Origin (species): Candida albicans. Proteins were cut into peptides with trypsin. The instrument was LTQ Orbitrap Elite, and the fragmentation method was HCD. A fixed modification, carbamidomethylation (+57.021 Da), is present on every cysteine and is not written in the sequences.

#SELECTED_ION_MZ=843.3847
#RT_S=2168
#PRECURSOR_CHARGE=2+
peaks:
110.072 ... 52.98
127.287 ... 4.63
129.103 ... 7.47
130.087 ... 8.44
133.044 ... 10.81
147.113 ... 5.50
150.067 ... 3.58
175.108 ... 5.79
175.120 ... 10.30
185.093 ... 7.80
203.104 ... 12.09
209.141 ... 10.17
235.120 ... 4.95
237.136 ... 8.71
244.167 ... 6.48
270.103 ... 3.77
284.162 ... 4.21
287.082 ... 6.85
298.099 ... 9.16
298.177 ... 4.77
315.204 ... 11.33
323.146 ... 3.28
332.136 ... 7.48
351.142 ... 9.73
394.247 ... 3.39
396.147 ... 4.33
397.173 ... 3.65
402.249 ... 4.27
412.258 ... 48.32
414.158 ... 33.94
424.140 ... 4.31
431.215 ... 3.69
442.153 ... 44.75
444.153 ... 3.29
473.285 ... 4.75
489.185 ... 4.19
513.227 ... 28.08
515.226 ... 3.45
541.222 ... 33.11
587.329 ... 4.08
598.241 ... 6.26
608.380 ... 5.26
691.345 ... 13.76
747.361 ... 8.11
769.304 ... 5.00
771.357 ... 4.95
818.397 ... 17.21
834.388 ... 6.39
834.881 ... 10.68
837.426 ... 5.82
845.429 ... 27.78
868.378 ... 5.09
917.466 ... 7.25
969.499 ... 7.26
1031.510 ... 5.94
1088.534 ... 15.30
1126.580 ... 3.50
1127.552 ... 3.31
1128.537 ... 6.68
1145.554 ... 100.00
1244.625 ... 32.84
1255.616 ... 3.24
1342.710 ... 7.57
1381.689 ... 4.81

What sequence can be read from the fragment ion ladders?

Given a precursor m/z of 843.3847 and a charge of 2+, the neutral mass equals 1684.755 Da.

Series: y; read from: C-terminus; start: water plus a proton (19.018):
y1 175.120: +156.102 = R
y? 402.249: +227.129 = possibly A + R, or L/I + N, or Q + V
y? 473.285: +71.036 = A
y? 587.329: +114.044 = N
y? 747.361: +160.032 = C(+57.02)
y? 818.397: +71.036 = A
y? 917.466: +99.069 = V
y? 1031.510: +114.044 = N
y? 1088.534: +57.024 = G
y? 1145.554: +57.020 = G
y? 1244.625: +99.071 = V
y? 1381.689: +137.064 = H
Delta (MH+ - last y): 304.07 = unidentified residues

From the N-terminus, the b series, with one proton (1.007) as its origin:
b? 442.153: +441.146 = unidentified residues
b? 541.222: +99.069 = V
b? 598.241: +57.019 = G
b? 769.304: +171.063 = possibly G + N
b? 868.378: +99.074 = V

Reading, N- to C-terminus: [304.07]HVGGNVACNA[227.129]R (unresolved stretches are given as masses).

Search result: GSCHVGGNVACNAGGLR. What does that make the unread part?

The gap of 304.07 is GSC[+57.0215], calculated 304.084.
The gap of 227.129 is GGL, calculated 227.127.
Total: 1684.752 Da calculated, 1684.755 Da from the precursor.

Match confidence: 0.99
Peak annotations: 110.072 [immonium H], 133.044 [immonium C(cam)], 175.120 [y(1)], 209.141 [int(HV-CO)], 237.136 [int(HV)], 270.103 [int(CH-CO)], 287.082 [b(3)-H2O], 298.099 [int(CH)], 402.249 [y(4)], 414.158 [a(4)], 424.140 [b(4)-H2O], 442.153 [b(4)], 473.285 [y(5)], 513.227 [a(5)], 541.222 [b(5)], 587.329 [y(6)], 598.241 [b(6)], 691.345 [y(14)++], 747.361 [y(7)], 769.304 [b(8)], 771.357 [y(15)++], 818.397 [y(8)], 834.388 [precursor-H2O++], 834.881 [precursor-NH3++], 868.378 [b(9)], 917.466 [y(9)], 1031.510 [y(10)], 1088.534 [y(11)], 1128.537 [y(12)-NH3], 1145.554 [y(12)], 1244.625 [y(13)], 1381.689 [y(14)]
Probably co-isolated: TTLDENDCKPVPPAK, 2+, precursor 842.92. Ions: 147.113 [y(1)], 203.104 [b(2)], 315.204 [y(3)], 412.258 [y(4)], 431.215 [b(4)], 608.380 [y(6)]